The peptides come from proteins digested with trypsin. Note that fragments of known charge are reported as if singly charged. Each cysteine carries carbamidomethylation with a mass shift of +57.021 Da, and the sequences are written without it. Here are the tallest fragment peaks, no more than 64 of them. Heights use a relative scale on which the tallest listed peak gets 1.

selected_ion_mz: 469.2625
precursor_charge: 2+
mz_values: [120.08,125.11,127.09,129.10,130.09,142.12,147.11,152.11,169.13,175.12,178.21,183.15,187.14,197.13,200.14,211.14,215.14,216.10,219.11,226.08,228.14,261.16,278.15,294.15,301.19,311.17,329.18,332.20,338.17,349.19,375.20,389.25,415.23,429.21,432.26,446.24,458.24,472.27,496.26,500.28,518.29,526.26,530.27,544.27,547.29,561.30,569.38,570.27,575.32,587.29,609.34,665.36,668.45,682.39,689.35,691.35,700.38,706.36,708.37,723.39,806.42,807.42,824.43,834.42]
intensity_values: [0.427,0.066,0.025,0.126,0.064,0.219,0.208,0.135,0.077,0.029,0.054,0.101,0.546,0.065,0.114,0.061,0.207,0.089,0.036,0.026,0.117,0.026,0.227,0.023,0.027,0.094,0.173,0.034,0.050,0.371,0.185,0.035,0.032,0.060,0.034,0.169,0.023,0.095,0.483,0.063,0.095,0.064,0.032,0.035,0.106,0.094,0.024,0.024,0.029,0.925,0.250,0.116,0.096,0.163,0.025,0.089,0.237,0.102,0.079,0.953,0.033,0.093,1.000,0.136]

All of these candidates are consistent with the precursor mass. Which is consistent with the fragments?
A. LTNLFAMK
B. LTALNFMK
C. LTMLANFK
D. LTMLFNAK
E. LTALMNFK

Option A, LTNLFAMK.

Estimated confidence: almost certain
Fragment ions: 147.11 is y1 | 278.15 is y2 | 349.19 is y3 | 496.26 is y4 | 609.34 is y5 | 723.39 is y6 | 824.43 is y7 | 215.14 is b2 | 329.18 is b3 | 129.10 is y1-18 | 130.09 is y1-17 | 706.36 is y6-17 | 806.42 is y7-18 | 807.42 is y7-17 | 197.13 is b2-18 | 311.17 is b3-18 | 187.14 is a2 | 301.19 is a3 | 200.14 is int. NL-28 | 216.10 is int. TN | 219.11 is int. FA | 228.14 is int. NL | 261.16 is int. LF | 332.20 is int. LFA | 375.20 is int. NLF | 446.24 is int. NLFA | 120.08 is Imm-F